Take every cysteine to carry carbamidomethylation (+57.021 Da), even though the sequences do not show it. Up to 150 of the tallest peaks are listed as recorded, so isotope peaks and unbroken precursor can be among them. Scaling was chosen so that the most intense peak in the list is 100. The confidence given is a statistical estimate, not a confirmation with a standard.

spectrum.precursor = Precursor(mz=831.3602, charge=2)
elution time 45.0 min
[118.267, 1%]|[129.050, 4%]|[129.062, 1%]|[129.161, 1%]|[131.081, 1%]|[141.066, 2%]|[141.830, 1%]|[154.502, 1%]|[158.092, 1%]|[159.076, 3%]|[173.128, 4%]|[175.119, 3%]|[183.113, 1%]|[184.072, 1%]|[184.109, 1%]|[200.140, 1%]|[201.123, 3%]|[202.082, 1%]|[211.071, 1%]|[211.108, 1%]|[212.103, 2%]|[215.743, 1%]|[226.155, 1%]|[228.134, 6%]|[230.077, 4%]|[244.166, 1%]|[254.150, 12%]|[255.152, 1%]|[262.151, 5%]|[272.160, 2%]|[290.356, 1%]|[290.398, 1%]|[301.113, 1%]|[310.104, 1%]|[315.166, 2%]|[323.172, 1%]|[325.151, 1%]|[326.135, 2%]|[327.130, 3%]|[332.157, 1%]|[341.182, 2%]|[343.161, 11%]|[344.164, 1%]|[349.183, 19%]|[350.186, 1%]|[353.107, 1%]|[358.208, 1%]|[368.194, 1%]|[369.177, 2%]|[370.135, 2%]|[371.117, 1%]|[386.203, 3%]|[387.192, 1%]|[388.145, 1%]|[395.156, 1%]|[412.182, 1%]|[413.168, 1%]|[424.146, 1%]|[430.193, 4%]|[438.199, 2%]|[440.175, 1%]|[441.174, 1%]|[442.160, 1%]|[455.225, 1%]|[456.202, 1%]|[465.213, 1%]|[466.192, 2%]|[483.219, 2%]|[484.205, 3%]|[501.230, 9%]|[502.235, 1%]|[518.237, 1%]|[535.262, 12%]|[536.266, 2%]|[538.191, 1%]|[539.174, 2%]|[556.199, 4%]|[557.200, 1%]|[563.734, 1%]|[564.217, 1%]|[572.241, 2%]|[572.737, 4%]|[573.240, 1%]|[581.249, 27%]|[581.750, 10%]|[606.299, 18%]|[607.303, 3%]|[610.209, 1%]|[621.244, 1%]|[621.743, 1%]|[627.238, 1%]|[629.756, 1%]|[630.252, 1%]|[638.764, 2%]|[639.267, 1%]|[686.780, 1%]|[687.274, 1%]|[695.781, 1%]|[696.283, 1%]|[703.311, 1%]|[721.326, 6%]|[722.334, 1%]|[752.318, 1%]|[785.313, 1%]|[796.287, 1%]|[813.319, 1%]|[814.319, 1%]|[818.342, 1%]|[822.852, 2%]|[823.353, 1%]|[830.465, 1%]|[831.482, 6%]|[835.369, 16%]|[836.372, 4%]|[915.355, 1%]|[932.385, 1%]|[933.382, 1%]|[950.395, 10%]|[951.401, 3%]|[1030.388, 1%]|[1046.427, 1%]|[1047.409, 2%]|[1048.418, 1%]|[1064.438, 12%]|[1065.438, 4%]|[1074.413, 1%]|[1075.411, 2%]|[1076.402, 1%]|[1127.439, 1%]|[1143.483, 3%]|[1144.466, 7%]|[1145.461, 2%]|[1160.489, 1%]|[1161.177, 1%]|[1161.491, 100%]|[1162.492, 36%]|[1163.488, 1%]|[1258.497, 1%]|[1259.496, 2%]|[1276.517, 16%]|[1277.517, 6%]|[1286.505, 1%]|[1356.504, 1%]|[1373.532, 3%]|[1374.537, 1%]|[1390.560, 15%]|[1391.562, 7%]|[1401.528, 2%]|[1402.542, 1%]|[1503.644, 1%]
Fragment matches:
ion	m/z
y1 +R	175.119
y2 +S	262.151
y3 +S	349.183
y4 +W	535.262
y5 +A	606.299
y6 +D	721.326
y7 +N	835.369
y8 +D	950.395
y9 +N	1064.438
y10 +P	1161.491
y10++	581.249
y11 +D	1276.517
y11++	638.764
y12 +N	1390.560
y12++	695.781
y13 +I	1503.644
b2 +AS	159.076
b3 +I	272.160
b4 +N	386.203
b5 +D	501.230
y1-NH3	158.092
y3-NH3	332.157
y4-NH3	518.237
y6-H2O	703.311
y7-NH3	818.342
y8-H2O	932.385
y9-H2O	1046.427
y9-NH3	1047.409
y10-H2O	1143.483
y10-NH3	1144.466
y10-H2O++	572.241
y10-NH3++	572.737
y11-H2O	1258.497
y11-NH3	1259.496
y11-H2O++	629.756
y11-NH3++	630.252
y12-NH3	1373.532
y12-H2O++	686.780
y12-NH3++	687.274
b2-H2O	141.066
b3-H2O	254.150
b4-H2O	368.194
b4-NH3	369.177
b5-H2O	483.219
b5-NH3	484.205
a2	131.081
a3	244.166
a4	358.208
p-NH3++	822.852
internal-SI-CO	173.128
internal-SI-H2O	183.113
internal-PN-CO	184.109
internal-IN-CO	200.140
internal-SI	201.123
internal-ND-CO	202.082
internal-PN	212.103
internal-IN	228.134
internal-ND	230.077
internal-NDA	301.113
internal-SIN	315.166
internal-NDP	327.130
internal-IND	343.161
internal-SIND	430.193
internal-NDPN	441.174
internal-DPND	442.160
internal-PNDND	556.199
internal-PNDNDA	627.238
b3-H2O iso1	255.152
internal-IND iso1	344.164
y3 iso1	350.186
b5 iso1	502.235
y4 iso1	536.266
internal-PNDND iso1	557.200
y10-NH3++ iso1	573.240
y10++ iso1	581.750
y5 iso1	607.303
y11++ iso1	639.267
y12++ iso1	696.283
y6 iso1	722.334
p-NH3++ iso1	823.353
y7 iso1	836.372
y8 iso1	951.401
y9-NH3 iso1	1048.418
y9 iso1	1065.438
y10-NH3 iso1	1145.461
y10 iso1	1162.492
y10 iso2	1163.488
y11 iso1	1277.517
y12-NH3 iso1	1374.537
y12 iso1	1391.562
ID: ASINDPNDNDAWSSR (confident)
Elemental formula: C67H100N22O28; Error: -1.1 ppm; Matched intensity: 88%; Cleavages seen: 13 of 14; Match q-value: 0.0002; Protein: TonB-dependent receptor, plug (PBR_0363, D8DY14); Residues: 985-999; Taxon: Segatella baroniae; Neutral mass: 1660.706 Da; Stretches of unproven order: A1-S2

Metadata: The biological material was derived from Segatella baroniae B14. Recorded for this sample: strain: B14; material: cells; medium: M2-B. The sample was digested using trypsin. Precursors were fragmented using HCD; instrument: Q Exactive HF.